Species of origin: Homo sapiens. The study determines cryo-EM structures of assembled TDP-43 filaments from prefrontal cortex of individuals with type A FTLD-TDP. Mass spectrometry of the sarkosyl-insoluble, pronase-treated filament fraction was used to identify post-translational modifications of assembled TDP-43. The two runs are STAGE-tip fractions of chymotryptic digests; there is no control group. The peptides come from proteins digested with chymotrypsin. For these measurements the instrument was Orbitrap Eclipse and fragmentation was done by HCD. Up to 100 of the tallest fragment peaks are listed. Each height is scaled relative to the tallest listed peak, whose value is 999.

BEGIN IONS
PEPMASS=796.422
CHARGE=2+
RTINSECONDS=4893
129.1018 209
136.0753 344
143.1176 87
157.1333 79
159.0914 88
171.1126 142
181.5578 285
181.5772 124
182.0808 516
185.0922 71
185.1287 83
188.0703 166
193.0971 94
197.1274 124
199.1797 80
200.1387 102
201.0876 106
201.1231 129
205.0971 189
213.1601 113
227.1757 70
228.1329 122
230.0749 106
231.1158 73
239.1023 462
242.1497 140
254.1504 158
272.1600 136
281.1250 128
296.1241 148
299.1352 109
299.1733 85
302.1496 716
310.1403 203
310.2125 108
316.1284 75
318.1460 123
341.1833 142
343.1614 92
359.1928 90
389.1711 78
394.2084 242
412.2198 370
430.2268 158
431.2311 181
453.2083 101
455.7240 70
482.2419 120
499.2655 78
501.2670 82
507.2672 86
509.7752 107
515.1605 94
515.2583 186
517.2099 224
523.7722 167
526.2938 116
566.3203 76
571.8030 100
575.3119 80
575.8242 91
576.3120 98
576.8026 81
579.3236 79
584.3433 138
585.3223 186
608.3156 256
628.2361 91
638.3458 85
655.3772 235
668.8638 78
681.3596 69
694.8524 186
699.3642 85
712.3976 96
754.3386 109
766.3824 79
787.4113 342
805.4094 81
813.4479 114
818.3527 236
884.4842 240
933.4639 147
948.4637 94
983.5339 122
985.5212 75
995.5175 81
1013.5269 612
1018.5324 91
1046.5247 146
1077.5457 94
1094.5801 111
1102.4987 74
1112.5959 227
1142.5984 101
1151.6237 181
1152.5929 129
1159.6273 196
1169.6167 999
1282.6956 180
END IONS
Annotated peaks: b12 1169.62; b10 1013.53; y1 182.08; y2 239.10; Y immonium 136.08; p-H2O++ 787.41; b9 884.48; b6 655.38; b11 1112.60; y3 310.14; b13 1282.70; internal LAG 242.15; b5 584.34; b12-NH3 1152.59; b8 813.45; b11-H2O 1094.58; b12-H2O++ 576.31; b7 712.40; internal DLN 343.16; b10++ 507.27; b6-NH3 638.35; internal NLA 299.17; b12-NH3++ 576.80; b10-H2O 995.52; b14-NH3++ 668.86
Candidate sequences:
#1 KDLNLAGTAEVGLAGY	99%
Modified residues: none; Calculated mass: 1590.8253 Da; Matched intensity: 36%; Bonds covered: 11 of 15; Protein: Serine--tRNA ligase, mitochondrial (SARS2, Q9NP81); Residues: 292-307; Species: Homo sapiens; Neutral mass: 1590.829 Da; Residues whose order the peaks leave open: K1-L5